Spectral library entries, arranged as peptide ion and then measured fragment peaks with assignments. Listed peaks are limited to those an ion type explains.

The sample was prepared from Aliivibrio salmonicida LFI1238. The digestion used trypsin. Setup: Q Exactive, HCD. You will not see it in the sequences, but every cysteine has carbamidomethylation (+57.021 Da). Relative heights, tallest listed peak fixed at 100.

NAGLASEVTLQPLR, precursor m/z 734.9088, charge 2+
102.0553[2] (imm(E))
141.0658[9] (internal-AS-H2O)
143.1178[10] (internal-GL-CO)
157.1333[5] (internal-LA-CO)
158.0923[29] (a2)
159.0764[5] (internal-AS)
169.0607[12] (b2-NH3)
171.1126[7] (internal-GL)
173.1285[2] (internal-VT-CO)
175.1188[18] (y1)
183.1128[3] (internal-VT-H2O)
183.1491[21] (internal-PL-CO)
185.1283[5] (internal-LA)
186.0872[100] (b2)
187.1439[9] (internal-TL-CO)
197.1283[4] (internal-TL-H2O)
199.0712[2] (internal-SE-H2O)
201.1232[8] (internal-VT)
211.1439[13] (internal-PL)
215.1388[5] (internal-TL)
217.0818[4] (internal-SE)
225.0980[2] (b3-H2O)
226.0819[8] (b3-NH3)
226.1180[2] (internal-QP)
229.1183[5] (internal-EV)
242.1496[11] (internal-LQ)
243.1085[76] (b3)
271.1763[2] (y2-NH3)
313.1867[3] (internal-AGLA)
316.1498[2] (internal-SEV)
328.1985[7] (a4)
339.1657[5] (b4-NH3)
356.1927[16] (b4)
368.2287[6] (y3-NH3)
385.2553[35] (y3)
399.2371[2] (a5)
410.2028[6] (b5-NH3)
427.2296[5] (b5)
495.3034[3] (y4-H2O)
496.2846[3] (y4-NH3)
497.2357[2] (b6-NH3)
513.3135[14] (y4)
626.3978[10] (y5)
727.4451[28] (y6)
826.5132[23] (y7)
955.5564[14] (y8)
1042.5883[38] (y9)
1095.6140[3] (y10-H2O)
1113.6254[37] (y10)
1226.7086[4] (y11)
1283.7335[7] (y12)
Match probability: 0.99

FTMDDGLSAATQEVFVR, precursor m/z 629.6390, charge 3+
175.1190[88] (y1)
212.1029[13] (internal-SAA-H2O)
221.1285[58] (a2)
230.1134[44] (internal-SAA)
231.1129[21] (b2-H2O)
240.1343[11] (internal-GLS-H2O)
249.1232[36] (b2)
254.1502[15] (internal-LSA-H2O)
257.1609[14] (y2-NH3)
258.1449[13] (internal-GLS)
272.1602[27] (internal-LSA)
274.1873[29] (y2)
286.1393[10] (internal-DGL)
288.0826[24] (internal-DDG)
359.1567[10] (internal-TQE)
380.2119[17] (y6-H2O^2)
421.2555[57] (y3)
520.3242[61] (y4)
649.3665[100] (y5)
760.3992[22] (y6-NH3)
777.4255[56] (y6)
849.3448[18] (b8-H2O)
878.4728[59] (y7)
931.5008[19] (y8-H2O)
949.5096[30] (y8)
1002.5419[16] (y9-H2O)
1089.5698[29] (y10-H2O)
1107.5803[14] (y10)
Match probability: 0.99

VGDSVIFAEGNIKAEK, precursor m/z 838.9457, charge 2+
120.0809[9] (imm(F))
129.1023[23] (a2)
130.0863[8] (y1-NH3)
147.1127[15] (y1)
157.0971[10] (b2)
159.1127[9] (internal-SV-CO)
185.1647[6] (internal-VI-CO)
187.1076[14] (internal-SV)
200.1393[5] (internal-KA)
201.0868[5] (internal-AE)
203.0661[8] (internal-DS)
213.1596[8] (internal-VI)
219.1127[4] (internal-FA)
233.1647[5] (internal-IF-CO)
242.0770[10] (internal-GDS-H2O)
258.1446[10] (y2-H2O)
260.0875[17] (internal-GDS)
261.1595[7] (internal-IF)
272.1238[38] (b3)
276.1552[8] (y2)
282.1809[12] (internal-SVI-H2O)
284.1238[11] (internal-DSV-H2O)
285.1552[6] (internal-GNI)
300.1914[12] (internal-SVI)
301.1140[8] (internal-EGN)
302.1342[8] (internal-DSV)
329.1815[4] (y3-H2O)
331.1610[14] (a4)
341.1452[77] (b4-H2O)
347.1922[26] (y3)
359.1557[58] (b4)
372.1509[4] (internal-AEGN)
414.1988[5] (internal-EGNI)
430.2292[36] (a5)
440.2136[37] (b5-H2O)
457.2766[7] (y4-H2O)
458.2238[32] (b5)
475.2874[33] (y4)
543.3141[6] (a6)
553.2977[7] (b6-H2O)
571.3089[7] (b6)
588.3710[9] (y5)
610.3379[5] (y11^2)
702.4133[6] (y6)
759.4351[34] (y7)
870.4672[6] (y8-H2O)
888.4777[30] (y8)
959.5148[61] (y9)
1088.5743[6] (y10-H2O)
1089.5638[5] (y10-NH3)
1106.5835[100] (y10)
1202.6372[4] (y11-NH3)
1219.6680[66] (y11)
1318.7367[7] (y12)
Match probability: 0.99